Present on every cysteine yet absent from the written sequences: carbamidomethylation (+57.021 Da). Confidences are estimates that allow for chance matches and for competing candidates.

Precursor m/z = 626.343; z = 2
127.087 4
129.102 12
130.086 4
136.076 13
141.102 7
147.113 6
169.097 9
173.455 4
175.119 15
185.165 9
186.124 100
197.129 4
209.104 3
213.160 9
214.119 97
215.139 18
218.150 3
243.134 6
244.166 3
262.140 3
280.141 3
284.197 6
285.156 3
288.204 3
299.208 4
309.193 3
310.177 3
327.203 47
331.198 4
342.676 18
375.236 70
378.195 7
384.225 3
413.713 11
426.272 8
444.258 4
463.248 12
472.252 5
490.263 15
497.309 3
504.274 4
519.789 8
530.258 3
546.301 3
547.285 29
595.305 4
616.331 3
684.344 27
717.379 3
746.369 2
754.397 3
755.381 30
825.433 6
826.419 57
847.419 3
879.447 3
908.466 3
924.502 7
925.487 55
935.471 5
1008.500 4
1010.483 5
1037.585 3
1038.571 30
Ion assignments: y1 at 175.119, y2 at 288.204, y3 at 375.236, y4 at 490.263, y5 at 547.285, y6 at 684.344, y6^2 at 342.676, y7 at 755.381, y7^2 at 378.195, y8 at 826.419, y8^2 at 413.713, y9 at 925.487, y9^2 at 463.248, y10 at 1038.571, y10^2 at 519.789, b2 at 214.119, b3 at 327.203, b4 at 426.272, b5 at 497.309, y4-H2O at 472.252, y5-NH3 at 530.258, y9-NH3 at 908.466, b3-H2O at 309.193, b3-NH3 at 310.177, a2 at 186.124, a3 at 299.208, internal VI-CO at 185.165, internal AH at 209.104, internal VI at 213.160, internal AAH at 280.141, internal IVA at 284.197
Peptide: NVIVAAHGN(+0.98)SLR, confident
Formula: C53H90N18O17; Calculated monoisotopic mass: 1250.6731 Da; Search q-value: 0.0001; From protein: 2,3-bisphosphoglycerate-dependent phosphoglycerate mutase (gpmA, Q8RFG9); Observed mass: 1250.671 Da; Order not fixed by the main ion series: N1-V2

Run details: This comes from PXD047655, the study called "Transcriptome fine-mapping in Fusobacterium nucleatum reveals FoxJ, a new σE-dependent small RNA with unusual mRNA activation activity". The sample is from Fusobacterium nucleatum subsp. nucleatum ATCC 23726. The study maps transcript 5' and 3' ends in Fusobacterium nucleatum and characterises FoxJ, a sigma E-dependent small RNA. Proteomics compared cells overexpressing FoxJ from a plasmid with empty-plasmid controls, by analysis of an excised SDS gel band and by label-free total proteome analysis. Recorded for this sample: strain: ATCC 23726; material: cells; genome: NZ_CP028109.1. Digestion was done with trypsin. MS/MS on Orbitrap Fusion, fragmentation by HCD.